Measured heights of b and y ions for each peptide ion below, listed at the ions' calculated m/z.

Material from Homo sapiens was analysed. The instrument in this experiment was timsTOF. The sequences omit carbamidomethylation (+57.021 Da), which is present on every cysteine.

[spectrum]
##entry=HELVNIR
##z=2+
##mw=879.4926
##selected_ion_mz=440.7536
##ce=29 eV
               M/Z relative abundance                ion
           267.109                204                 b2
           288.203                 67                 y2
           380.193                124                 b3
           402.246                 73                 y3
           479.261                143                 b4
           501.314                180                 y4
           593.304                153                 b5
           614.398                762                 y5
           706.388                126                 b6
           743.441                999                 y6

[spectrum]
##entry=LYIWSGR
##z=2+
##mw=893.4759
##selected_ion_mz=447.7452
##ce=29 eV
               M/Z relative abundance                ion
           277.155                134                 b2
           319.172                 77                 y3
           390.239                109                 b3
           505.252                999                 y4
           576.318                124                 b4
           618.336                862                 y5
           663.350                 66                 b5
           781.399                503                 y6

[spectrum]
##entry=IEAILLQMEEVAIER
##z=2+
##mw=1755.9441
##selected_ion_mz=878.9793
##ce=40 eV
               M/Z relative abundance                ion
           243.134                513                 b2
           304.162                278                 y2
           314.171                780                 b3
           417.246                225                 y3
           427.255                451                 b4
           488.283                197                 y4
           540.339                999                 b5
           587.351                142                 y5
           653.423                268                 b6
           716.394                356                 y6
           781.482                316                 b7
           845.436                332                 y7
           912.522                173                 b8
           976.477                458                 y8
          1041.565                123                 b9
          1104.535                323                 y9
          1170.608                159                b10
          1217.620                408                y10
          1269.676                114                b11
          1330.703                 83                y11
          1340.713                147                b12
          1443.788                 88                y12
          1453.797                 78                b13
          1582.840                178                b14

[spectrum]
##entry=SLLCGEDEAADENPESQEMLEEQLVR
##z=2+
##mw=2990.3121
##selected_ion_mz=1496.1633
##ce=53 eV
               M/Z relative abundance                ion
           644.373                376                 y5
           660.302                999                 b6
           773.415                268                 y6
           775.329                565                 b7
          1046.446                261                b10
          1161.473                753                b11
          1501.611                290                b14

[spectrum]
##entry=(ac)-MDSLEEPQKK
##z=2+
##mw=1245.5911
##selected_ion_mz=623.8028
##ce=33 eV
               M/Z relative abundance                ion
           289.085                525                 b2
           376.117                999                 b3
           403.266                254                 y3
           489.201                331                 b4
           500.319                620                 y4
           629.362                521                 y5
           758.404                159                 y6
           871.488                396                 y7
           958.520                461                 y8
          1073.547                263                 y9

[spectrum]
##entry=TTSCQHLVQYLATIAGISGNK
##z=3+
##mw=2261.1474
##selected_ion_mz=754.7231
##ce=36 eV
               M/Z relative abundance                ion
           261.156                101                 y2
           318.177                 81                 y3
           380.222                101               y8++
           405.209                311                 y4
           414.687                159               b7++
           430.745                 94               y9++
           450.165                145                 b4
           464.221                230               b8++
           466.264                119              y10++
           518.293                 66                 y5
           522.806                214              y11++
           528.251                314               b9++
           575.315                946                 y6
           604.338                167              y12++
           609.782                156              b10++
           646.352                865                 y7
           666.324                273              b11++
           668.367                 97              y13++
           701.843                109              b12++
           715.283                101                 b6
           752.367                360              b13++
           759.436                437                 y8
           808.909                114              b14++
           828.367                 84                 b7
           844.427                103              b15++
           860.484                999                 y9
           927.435                298                 b8
           931.521                893                y10
           972.996                 80              b18++
          1030.533                125              y19++
          1044.605                126                y11
          1055.494                250                 b9
          1207.668                140                y12
          1218.557                189                b10
          1331.641                 42                b11
          1402.678                 52                b12
          1503.726                140                b13

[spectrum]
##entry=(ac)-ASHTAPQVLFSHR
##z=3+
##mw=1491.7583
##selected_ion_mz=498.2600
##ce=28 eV
               M/Z relative abundance                ion
           273.643                148               y4++
           312.178                180                 y2
           330.185                256               y5++
           338.146                 94                 b3
           368.175                138               b7++
           379.719                 91               y6++
           399.210                284                 y3
           417.709                261               b8++
           439.194                 82                 b4
           492.275                160               y8++
           510.231                922                 b5
           546.278                922                 y4
           607.283                 54                 b6
           659.362                999                 y5
           690.363                 63              y12++
           735.342                340                 b7
           758.431                171                 y6
           834.410                246                 b8
           886.489                 84                 y7
           947.495                108                 b9
           983.542                 99                 y8
          1054.579                101                 y9
          1155.627                 82                y10

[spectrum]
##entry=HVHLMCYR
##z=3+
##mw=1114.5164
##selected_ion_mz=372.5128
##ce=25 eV
               M/Z relative abundance                ion
           338.182                999                 y2
           374.194                663                 b3
           498.213                588                 y3
           629.253                420                 y4
           742.337                353                 y5

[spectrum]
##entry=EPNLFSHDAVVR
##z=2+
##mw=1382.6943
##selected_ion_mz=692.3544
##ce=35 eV
               M/Z relative abundance                ion
           444.293                326                 y4
           454.230                907                 b4
           559.320                999                 y5
           601.298                398                 b5
           696.379                591                 y6
           783.411                622                 y7
           825.389                846                 b7
           930.479                805                 y8
          1043.563                764                 y9

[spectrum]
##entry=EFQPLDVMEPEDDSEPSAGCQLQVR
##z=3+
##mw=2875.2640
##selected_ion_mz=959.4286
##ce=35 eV
               M/Z relative abundance                ion
           402.246                218                 y3
           405.177                452                 b3
           558.285                463              y10++
           615.314                226                 b5
           622.806                999              y11++
           643.389                168                 y5
           730.341                249                 b6
           803.419                203                 y6
           860.441                344                 y7
           894.397                402              y16++
           958.918                126              y17++
           960.450                555                 b8
          1018.510                180                 y9
          1089.492                107                 b9
          1115.563                390                y10
          1315.588                122                b11